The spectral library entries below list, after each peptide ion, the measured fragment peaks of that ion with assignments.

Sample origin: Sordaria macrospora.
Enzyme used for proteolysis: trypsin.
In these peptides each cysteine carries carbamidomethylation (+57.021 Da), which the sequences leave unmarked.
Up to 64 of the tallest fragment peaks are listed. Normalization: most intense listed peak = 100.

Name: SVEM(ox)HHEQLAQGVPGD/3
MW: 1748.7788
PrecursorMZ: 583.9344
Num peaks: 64
127.087 5 int. PG-CO
129.102 37
130.087 2
147.113 4
155.082 20 int. PG
159.113 6 a2
186.088 4 int. QG
187.108 3 b2
191.066 2 y2
197.165 4
200.103 3 int. AQ
226.119 3
240.097 2
242.186 2
257.124 3 int. AQG
261.156 5
270.109 2 y3-H2O
288.119 100 y3
292.165 2
316.150 2 b3
374.240 2
420.225 3
442.190 2
465.709 2
497.706 24 b8 2+
554.249 21 b9 2+
560.302 2
589.268 4
589.766 15 b10 2+
621.798 2
636.381 2
644.787 2 b11-H2O 2+
645.300 2
668.309 3
682.304 28 b12 2+
709.321 2
737.302 3 b6
748.385 6
754.884 3
764.365 4
811.422 3
859.420 3
866.339 4 b7
930.406 3 b8-CH4SO
966.408 4 a8
994.401 8 b8
1043.484 2 b9-CH4SO
1064.447 3
1066.472 3
1079.484 19
1089.491 3
1107.493 7 b9
1114.527 3 b10-CH4SO
1160.509 6 b10-H2O
1178.526 12 b10
1195.555 9
1299.598 9
1306.585 17 b11
1318.588 3
1345.592 8 b12-H2O
1363.603 2 b12
1375.695 2
1507.757 7
1749.943 5
Assignment confidence: 95%

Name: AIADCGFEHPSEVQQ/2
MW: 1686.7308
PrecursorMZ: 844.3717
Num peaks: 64
130.050 30 y1-NH3
136.076 6
147.076 48 y1
157.133 100 a2
173.092 13
185.128 68 b2
201.123 5
223.071 6
228.134 12 int. VQ
240.098 11
241.082 16
256.165 14 b3
257.124 53 y2-H2O
258.108 43 y2-NH3
275.135 20 y2
347.101 6 int. ADC
371.193 8 b4
413.204 5 int. PSEV
541.261 6 int. PSEVQ
631.229 8
670.301 6 y6-NH3
679.288 5
687.330 25 y6
746.255 7
784.330 6
789.310 5
806.375 7 y7-H2O
817.290 19
824.386 12 y7
859.447 5
864.354 7 b8
883.392 7
935.411 5 y8-H2O
944.347 6
953.422 6 y8
973.419 12 a9
1001.408 35 b9
1011.457 10
1043.423 11
1059.374 7
1100.490 8 y9
1130.424 21
1140.477 8
1157.521 23 y10
1158.453 12
1171.477 7
1185.478 6
1201.500 6
1229.492 32
1286.518 18
1296.513 8 b12-H2O
1300.521 6 y11-NH3
1314.542 33 b12
1317.557 22 y11
1357.548 22
1385.606 11 a13
1413.612 42 b13
1415.544 6 y12-NH3
1432.577 19 y12
1485.574 6
1486.577 6 y13-NH3
1503.619 32 y13
1513.634 5
1541.670 24 b14
Assignment confidence: 99%

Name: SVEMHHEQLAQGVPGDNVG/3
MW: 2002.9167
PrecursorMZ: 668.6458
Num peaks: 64
155.082 8 int. PG
158.092 4 int. QG-CO
159.113 14 a2
175.107 5 y2
186.087 13 int. QG
186.124 4
187.107 5 b2
196.422 2
200.103 3 int. AQ
240.098 4
257.124 6 int. AQG
270.108 30 int. PGD
285.154 2 int. QGV
316.151 3 b3
339.130 14
356.156 17
366.141 3
367.124 13
384.150 100 int. PGDN
386.168 2 y4-H2O
438.197 10
455.224 11
466.194 6
475.708 2
483.220 22 int. PGDNV
523.744 2
532.249 4
532.755 8
541.224 25 y6-NH3
546.750 6
558.251 31 y6
582.273 2
584.250 2 b5
604.823 5
632.304 2
646.296 5
660.306 2
660.815 4
674.810 32
705.398 2
710.349 5
721.314 3 b6
723.838 5 b13 2+
724.344 12
793.415 5
850.349 13 b7
864.433 2
880.457 12
951.487 17
978.408 53 b8
1080.533 14
1091.488 44 b9
1151.573 10
1162.521 44 b10
1163.539 19
1179.557 5
1273.576 2 b11-NH3
1290.573 37 b11
1330.584 16 b12-NH3
1347.607 92 b12
1418.661 6
1418.686 15 a13
1429.672 2
1446.674 42 b13
Assignment confidence: 99%